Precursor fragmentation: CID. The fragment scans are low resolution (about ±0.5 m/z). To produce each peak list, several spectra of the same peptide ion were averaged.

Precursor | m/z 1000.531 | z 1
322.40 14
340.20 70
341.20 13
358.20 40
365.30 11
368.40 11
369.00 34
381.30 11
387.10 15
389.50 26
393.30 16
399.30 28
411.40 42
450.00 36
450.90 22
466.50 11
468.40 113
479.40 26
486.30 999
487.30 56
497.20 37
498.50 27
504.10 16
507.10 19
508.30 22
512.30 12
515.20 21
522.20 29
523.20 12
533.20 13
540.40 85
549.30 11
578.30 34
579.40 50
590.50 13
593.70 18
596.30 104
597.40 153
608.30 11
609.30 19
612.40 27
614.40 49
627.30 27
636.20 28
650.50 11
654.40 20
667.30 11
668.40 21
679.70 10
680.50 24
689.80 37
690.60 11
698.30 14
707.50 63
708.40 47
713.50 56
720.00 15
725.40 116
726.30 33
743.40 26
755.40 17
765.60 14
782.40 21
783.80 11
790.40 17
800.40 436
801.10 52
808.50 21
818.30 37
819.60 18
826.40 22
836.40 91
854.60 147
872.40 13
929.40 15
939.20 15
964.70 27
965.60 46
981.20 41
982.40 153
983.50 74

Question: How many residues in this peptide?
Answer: The peptide is 9 residues long.

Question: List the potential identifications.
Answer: AESVQPLEK
Confidence: 99%
Lower-ranked matches: none

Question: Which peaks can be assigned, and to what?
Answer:
468.40,y4-H2O
486.30,y4
487.30,y4 isotope
596.30,y5-H2O
597.40,y5-NH3
725.40,b7
726.30,b7 isotope
800.40,y7
836.40,b8-H2O
854.60,b8
982.40,precursor-H2O

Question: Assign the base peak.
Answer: At m/z 486.30 the ion is y4, which denotes the last 4 residues (PLEK), charge 1+.